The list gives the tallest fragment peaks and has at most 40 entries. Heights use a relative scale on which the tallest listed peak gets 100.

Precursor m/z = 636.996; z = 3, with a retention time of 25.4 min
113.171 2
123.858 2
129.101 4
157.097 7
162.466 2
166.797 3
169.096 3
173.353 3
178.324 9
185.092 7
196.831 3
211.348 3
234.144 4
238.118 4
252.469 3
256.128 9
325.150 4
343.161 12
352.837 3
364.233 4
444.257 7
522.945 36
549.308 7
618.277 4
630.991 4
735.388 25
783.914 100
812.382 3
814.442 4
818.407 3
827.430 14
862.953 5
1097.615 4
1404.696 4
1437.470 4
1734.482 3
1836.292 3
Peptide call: SPASPPSSTPSVNQKPTAR
Reliability: very likely, 90%
Chemical formula: C80H133N25O29 | Monoisotopic mass: 1907.9701 Da | Share of listed intensity explained: 68% | Protein's organism: Rhodotorula toruloides | Order taken from the database: S1-P2, P6-T9, P10-V12, N13-K15, P16-R19
Peaks accounted for:
157.097	a2
169.096	int PA
185.092	b2
238.118	b3-18
256.128	b3
325.150	b4-18
343.161	b4
444.257	y4
549.308	y10^2+
630.991	p-18^3+
735.388	y14^2+
783.914	y15^2+
812.382	b9
814.442	y7
827.430	y16^2+
862.953	y17^2+
1097.615	y10

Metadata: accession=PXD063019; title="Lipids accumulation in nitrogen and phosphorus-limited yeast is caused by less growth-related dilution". Organisms in this study: Yarrowia lipolytica and Rhodotorula toruloides. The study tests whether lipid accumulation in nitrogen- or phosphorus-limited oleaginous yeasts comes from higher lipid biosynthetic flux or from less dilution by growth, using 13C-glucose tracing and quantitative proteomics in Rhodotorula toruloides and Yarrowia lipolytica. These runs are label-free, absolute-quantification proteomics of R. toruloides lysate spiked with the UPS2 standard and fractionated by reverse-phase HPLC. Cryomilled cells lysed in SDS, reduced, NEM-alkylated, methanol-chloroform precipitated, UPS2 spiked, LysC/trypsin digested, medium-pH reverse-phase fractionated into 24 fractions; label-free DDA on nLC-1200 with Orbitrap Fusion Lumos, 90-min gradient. Sample details: strain: IFO0880; material: cells; method: label-free data-dependent acquisition, Orbitrap Fusion Lumos. Proteolytic enzyme: trypsin. Fragmentation: HCD.